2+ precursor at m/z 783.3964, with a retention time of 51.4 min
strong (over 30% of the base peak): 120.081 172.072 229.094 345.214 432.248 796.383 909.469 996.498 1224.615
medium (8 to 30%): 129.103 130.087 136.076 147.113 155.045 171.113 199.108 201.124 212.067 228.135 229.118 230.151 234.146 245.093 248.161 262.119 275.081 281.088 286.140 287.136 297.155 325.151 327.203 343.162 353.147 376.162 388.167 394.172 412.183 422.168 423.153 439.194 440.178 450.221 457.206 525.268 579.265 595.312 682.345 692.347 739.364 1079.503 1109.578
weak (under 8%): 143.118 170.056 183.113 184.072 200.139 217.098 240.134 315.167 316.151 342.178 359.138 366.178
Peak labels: y(1) at 147.11 | y(2) at 248.16 | y(3) at 345.21 | y(4) at 432.25 | y(5) at 595.31 | y(6) at 682.35 | y(7) at 739.36 | y(8) at 796.38 | y(9) at 909.47 | y(10) at 996.50 | y(11) at 1109.58 | y(12) at 1224.62 | b(2) at 172.07 | b(3) at 229.09 | b(4) at 342.18 | b(5) at 457.21 | y(1)-H2O at 129.10 | y(1)-NH3 at 130.09 | y(2)-H2O at 230.15 | y(3)-H2O at 327.20 | b(2)-NH3 at 155.05 | b(3)-NH3 at 212.07 | b(4)-NH3 at 325.15 | b(5)-H2O at 439.19 | b(5)-NH3 at 440.18 | internal-GL-CO at 143.12 | internal-GL at 171.11 | internal-LS-H2O at 183.11 | internal-PT at 199.11 | internal-LS at 201.12 | internal-GGL at 228.14 | internal-LD at 229.12 | internal-GLD at 286.14 | internal-SLGG at 315.17 | internal-DLS at 316.15 | internal-GGLD at 343.16 | imm. Y at 136.08
ID: NGGLDLSLGGSYSPTK (0.99)
Explained intensity: 76%; Backbone bonds with an ion: 14 of 15; Protein match: DUF5723 domain-containing protein (HMPREF9195_00889, A0AA87NN80); Location: 346-361
Probably mixed in: FNNIC[+57.0215]NIIETDSK, 2+, precursor 784.38. Ions: y(2) at 234.15 | b(2) at 262.12 | b(3) at 376.16 | y(4) at 450.22 | y(5) at 579.27 | y(6) at 692.35 | y(9) at 1079.50

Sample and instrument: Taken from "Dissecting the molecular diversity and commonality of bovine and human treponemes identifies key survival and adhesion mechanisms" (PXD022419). Recorded for this sample: material: cell pellet. Digestion was done with trypsin. What were the spectra measured on? Q Exactive.